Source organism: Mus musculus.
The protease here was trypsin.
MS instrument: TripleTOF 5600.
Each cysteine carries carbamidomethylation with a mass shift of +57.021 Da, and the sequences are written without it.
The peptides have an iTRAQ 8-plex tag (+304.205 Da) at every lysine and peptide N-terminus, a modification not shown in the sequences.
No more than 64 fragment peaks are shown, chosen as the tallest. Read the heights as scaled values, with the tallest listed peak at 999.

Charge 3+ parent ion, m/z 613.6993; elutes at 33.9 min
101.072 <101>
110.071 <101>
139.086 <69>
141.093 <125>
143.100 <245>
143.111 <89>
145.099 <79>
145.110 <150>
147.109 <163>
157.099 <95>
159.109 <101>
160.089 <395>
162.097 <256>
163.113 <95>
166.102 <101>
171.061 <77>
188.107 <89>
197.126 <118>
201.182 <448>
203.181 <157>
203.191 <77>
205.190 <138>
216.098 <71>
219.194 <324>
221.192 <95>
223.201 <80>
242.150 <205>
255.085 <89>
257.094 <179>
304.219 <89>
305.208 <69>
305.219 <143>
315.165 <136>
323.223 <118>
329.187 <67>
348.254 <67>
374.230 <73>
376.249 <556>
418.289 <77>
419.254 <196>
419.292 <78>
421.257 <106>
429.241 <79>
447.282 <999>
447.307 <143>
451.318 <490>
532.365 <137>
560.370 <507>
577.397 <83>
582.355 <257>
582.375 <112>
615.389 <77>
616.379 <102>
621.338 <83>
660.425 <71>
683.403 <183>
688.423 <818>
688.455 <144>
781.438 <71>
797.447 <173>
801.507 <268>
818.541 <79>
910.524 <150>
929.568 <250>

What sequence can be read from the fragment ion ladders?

The neutral mass is 1838.076 Da for the 3+ precursor at m/z 613.6993.

y ladder, starting at 19.018 for water plus a proton, read from the C-terminus:
y1 451.318: +432.300 = K(+304.21)
y2 582.355: +131.037 = M
y3 683.403: +101.048 = T
y4 797.447: +114.044 = N
y5 910.524: +113.077 = L/I
From the final y ion to the whole peptide (MH+): 928.56 = an open gap

b series | from N-terminus | start H+ (1.007):
b1 376.249: +375.242 = A with the terminal +304.21
b2 447.282: +71.033 = A
b3 560.370: +113.088 = L/I
b4 688.423: +128.053 = Q
b5 801.507: +113.084 = L/I
b6 929.568: +128.061 = Q

The matching peptide is AALQLQLNTMK; 1838.091 Da is its calculated mass. Caveat: nothing in these steps tells L from I.

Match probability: 99%
Annotated peaks:
m/z 451.318: y1+
m/z 582.355: y2+
m/z 683.403: y3+
m/z 797.447: y4+
m/z 910.524: y5+
m/z 376.249: b1+
m/z 447.282: b2+
m/z 560.370: b3+
m/z 688.423: b4+
m/z 801.507: b5+
m/z 929.568: b6+
m/z 348.254: a1+
m/z 419.292: a2+
m/z 216.098: internal NT
m/z 242.150: internal LQ
m/z 101.072: Imm-Q